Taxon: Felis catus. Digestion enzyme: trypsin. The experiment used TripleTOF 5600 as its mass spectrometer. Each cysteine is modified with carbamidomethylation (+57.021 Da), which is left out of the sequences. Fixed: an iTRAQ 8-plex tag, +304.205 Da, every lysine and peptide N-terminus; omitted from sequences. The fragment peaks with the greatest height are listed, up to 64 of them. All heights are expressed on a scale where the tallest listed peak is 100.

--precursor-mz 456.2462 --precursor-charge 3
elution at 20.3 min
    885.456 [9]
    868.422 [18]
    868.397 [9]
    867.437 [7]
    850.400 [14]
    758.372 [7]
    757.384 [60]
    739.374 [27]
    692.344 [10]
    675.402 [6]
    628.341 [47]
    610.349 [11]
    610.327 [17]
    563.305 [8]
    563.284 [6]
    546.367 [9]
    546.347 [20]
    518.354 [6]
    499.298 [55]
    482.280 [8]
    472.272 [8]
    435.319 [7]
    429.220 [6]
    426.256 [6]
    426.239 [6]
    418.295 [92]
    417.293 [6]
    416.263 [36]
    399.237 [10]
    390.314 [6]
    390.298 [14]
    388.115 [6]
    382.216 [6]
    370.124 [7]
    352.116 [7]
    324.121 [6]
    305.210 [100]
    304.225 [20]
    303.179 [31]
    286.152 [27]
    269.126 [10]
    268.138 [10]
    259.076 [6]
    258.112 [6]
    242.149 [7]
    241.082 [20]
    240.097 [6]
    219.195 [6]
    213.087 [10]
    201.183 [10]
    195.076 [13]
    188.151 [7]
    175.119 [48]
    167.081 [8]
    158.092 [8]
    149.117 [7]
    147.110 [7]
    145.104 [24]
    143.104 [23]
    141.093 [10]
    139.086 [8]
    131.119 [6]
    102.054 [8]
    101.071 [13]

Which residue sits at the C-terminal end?
Arginine (R).

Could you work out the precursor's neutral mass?
Neutral mass = 3 × (m/z − 1.00728) = 1365.717 Da.

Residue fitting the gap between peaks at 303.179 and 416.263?
Gap: 113.084 | Match: leucine or isoleucine (L/I) | Residue mass: 113.084

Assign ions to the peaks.
y1	175.119
y2	303.179
y3	416.263
y4	563.305
y5	692.344
b1	418.295
b2	546.347
b3	675.402
y1-NH3	158.092
y2-NH3	286.152
y3-NH3	399.237
y4-CH4SO	499.298
y5-CH4SO	628.341
y6-CH4SO	757.384
a1	390.298
a2	518.354
imm. Q	101.071
imm. E	102.054

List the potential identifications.
LQEEM(+15.99)LQR
Match probability: 99%

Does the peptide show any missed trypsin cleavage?
No, none.